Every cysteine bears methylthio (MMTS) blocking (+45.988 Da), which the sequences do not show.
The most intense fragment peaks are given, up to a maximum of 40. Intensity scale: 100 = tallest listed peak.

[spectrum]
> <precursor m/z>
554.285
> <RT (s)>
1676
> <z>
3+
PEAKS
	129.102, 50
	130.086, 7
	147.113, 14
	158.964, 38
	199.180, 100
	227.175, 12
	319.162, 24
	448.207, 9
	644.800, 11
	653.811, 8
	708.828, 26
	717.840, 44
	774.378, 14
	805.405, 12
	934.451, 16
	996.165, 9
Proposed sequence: LIEENKETQKEGDK (very high)
Modifications: none
Molecular formula: C69H117N19O28
Share of listed intensity explained: 86%
Bond coverage: 7 of 13
Taxon: Saccharomyces cerevisiae
Stretches of unproven order: E3-K6, T8-K10, G12-D13
What each peak is:
m/z 199.180: a2
m/z 129.102: y1-H2O
m/z 717.840: y12 2+
m/z 708.828: y12-H2O 2+
m/z 319.162: y3
m/z 934.451: y8
m/z 774.378: y13 2+
m/z 147.113: y1
m/z 227.175: b2
m/z 805.405: y7
m/z 644.800: y11-NH3 2+
m/z 448.207: y4
m/z 130.086: y1-NH3

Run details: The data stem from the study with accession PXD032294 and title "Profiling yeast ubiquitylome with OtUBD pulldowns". The sample analysed here came from Saccharomyces cerevisiae. Sample conditions: material: whole cell lysate, affinity pulldown eluate; medium: YPD; time: mid-exponential phase. Digested with trypsin. Spectra from Q Exactive.